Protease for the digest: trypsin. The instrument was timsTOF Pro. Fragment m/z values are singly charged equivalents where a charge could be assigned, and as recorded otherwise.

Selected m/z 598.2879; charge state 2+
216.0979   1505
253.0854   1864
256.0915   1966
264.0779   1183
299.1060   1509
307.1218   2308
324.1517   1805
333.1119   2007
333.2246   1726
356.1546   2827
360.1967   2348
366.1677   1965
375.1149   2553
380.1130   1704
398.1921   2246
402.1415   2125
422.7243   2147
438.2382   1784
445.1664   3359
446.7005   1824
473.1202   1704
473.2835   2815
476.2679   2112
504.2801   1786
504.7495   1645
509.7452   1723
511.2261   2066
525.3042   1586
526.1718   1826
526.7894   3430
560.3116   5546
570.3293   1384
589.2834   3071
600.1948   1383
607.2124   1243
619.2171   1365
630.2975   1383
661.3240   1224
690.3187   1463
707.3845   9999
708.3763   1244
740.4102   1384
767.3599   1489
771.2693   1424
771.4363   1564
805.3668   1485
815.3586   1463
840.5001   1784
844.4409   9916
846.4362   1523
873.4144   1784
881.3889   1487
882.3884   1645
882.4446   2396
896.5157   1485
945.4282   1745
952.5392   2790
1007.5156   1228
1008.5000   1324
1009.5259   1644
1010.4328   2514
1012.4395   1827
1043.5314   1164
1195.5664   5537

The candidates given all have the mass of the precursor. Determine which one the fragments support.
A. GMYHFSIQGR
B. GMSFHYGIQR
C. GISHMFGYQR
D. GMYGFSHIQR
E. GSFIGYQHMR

Selected: A, GMYHFSIQGR.

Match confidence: very strong
Fragment annotation: 360.1967: y3; 473.2835: y4; 560.3116: y5; 707.3845: y6; 844.4409: y7; 422.7243: y7++; 1007.5156: y8; 511.2261: b9++; 589.2834: prec-H2O++; 1195.5664: prec